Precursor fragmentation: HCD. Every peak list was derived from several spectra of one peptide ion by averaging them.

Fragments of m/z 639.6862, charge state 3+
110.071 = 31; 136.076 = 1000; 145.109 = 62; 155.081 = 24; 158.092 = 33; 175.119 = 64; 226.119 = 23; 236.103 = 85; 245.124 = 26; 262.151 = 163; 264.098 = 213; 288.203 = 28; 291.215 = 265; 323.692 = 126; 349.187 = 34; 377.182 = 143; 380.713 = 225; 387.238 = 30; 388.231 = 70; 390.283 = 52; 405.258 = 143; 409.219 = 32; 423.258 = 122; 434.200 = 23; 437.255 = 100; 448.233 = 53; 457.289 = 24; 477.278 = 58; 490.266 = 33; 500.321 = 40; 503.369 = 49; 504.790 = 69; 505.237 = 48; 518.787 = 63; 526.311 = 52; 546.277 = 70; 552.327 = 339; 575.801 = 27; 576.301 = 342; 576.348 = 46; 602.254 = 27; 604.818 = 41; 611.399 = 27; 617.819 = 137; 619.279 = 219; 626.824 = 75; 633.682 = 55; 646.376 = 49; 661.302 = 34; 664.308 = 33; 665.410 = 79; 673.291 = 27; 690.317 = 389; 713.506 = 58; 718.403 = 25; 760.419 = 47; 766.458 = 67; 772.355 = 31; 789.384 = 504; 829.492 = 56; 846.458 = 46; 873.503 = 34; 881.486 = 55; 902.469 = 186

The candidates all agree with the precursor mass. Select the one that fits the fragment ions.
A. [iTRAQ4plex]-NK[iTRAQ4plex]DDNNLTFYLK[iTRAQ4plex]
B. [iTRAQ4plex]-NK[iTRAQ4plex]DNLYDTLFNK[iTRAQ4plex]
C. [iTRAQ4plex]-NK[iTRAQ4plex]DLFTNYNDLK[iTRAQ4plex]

B = [iTRAQ4plex]-NK[iTRAQ4plex]DNLYDTLFNK[iTRAQ4plex].

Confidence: confident, 99%
Explained peaks:
136.076	Y immonium
576.301	b7²⁺
552.327	y3
291.215	y1
380.713	b4²⁺
405.258	y2
617.819	b8-H2O²⁺
323.692	b3²⁺
437.255	b5²⁺
665.410	y4
626.824	b8²⁺
388.231	y2-NH3
766.458	y5
518.787	b6²⁺
145.109	tag ion
633.682	parent-H2O³⁺
881.486	y6
646.376	b3
760.419	b4
873.503	b5